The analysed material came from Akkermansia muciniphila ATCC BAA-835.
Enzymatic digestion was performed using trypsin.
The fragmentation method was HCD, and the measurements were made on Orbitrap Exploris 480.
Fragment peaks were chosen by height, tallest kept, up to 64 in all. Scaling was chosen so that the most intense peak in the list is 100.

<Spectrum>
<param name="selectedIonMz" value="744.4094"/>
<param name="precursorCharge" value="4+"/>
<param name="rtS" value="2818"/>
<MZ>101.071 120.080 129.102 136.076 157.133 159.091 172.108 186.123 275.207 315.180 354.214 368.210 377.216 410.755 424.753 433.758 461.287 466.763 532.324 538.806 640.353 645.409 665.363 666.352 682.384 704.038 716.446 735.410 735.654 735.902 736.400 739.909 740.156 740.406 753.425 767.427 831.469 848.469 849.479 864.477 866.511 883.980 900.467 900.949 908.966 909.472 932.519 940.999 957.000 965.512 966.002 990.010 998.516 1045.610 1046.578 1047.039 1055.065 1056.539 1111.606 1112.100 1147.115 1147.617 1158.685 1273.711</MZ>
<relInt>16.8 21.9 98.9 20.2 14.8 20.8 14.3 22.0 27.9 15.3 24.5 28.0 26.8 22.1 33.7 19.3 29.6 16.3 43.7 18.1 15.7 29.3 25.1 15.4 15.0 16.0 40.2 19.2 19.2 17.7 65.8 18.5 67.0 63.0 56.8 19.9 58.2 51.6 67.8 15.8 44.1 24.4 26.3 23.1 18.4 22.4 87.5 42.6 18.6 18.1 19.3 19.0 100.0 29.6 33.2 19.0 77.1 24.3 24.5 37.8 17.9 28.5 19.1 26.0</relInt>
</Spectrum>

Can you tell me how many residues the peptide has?
Number of residues: 27.

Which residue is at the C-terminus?
K = lysine.

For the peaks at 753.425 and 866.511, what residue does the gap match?
Delta = 113.086; match: leucine or isoleucine (L/I) (residue mass 113.084).

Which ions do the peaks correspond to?
y2 +KK 275.207
y3 +W 461.287
y4 +A 532.324
y5 +L 645.409
y6 +A 716.446
y7 +D 831.469
y8 +T 932.519
y8^2 466.763
y9 +L 1045.610
y10 +L 1158.685
y11 +D 1273.711
y14^2 +YMK 848.469
y15^2 +A 883.980
y16^2 +N 940.999
y17^2 +D 998.516
y18^2 +L 1055.065
y19^2 +I 1111.606
y20^2 +A 1147.115
b7 682.384
b8 +A 753.425
b8^2 377.216
b9 +I 866.511
b9^2 433.758
b13^2 640.353
b17^2 908.966
b18^2 +L 965.512
y1-H2O 129.102
y17-NH3^2 990.010
b7-NH3 665.363
b8-H2O 735.410
b8-NH3 736.400
b8-H2O^2 368.210
b9-NH3 849.479
b9-H2O^2 424.753
b11-H2O^2 538.806
b18-NH3^2 957.000
a1 101.071
a2 172.108
precursor-H2O^4 739.909
precursor-NH3^4 740.156
int GK 186.123
int WK 315.180
int AGKP 354.214
imm Y 136.076
imm W 159.091
precursor-NH3^4 M+1 740.406
b17^2 M+1 909.472
y19^2 M+1 1112.100
y20^2 M+1 1147.617

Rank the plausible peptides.
QAGKPTVAILDNAYMKDLLTDALAWKK [confident, 99%]

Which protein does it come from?
DUF4340 domain-containing protein (Amuc_0006, B2UL64), residues 490 to 516.

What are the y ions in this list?
y2, y3, y4, y5, y6, y7, y8, y9, y10, y11, y14, y15, y16, y17, y18, y19 and y20.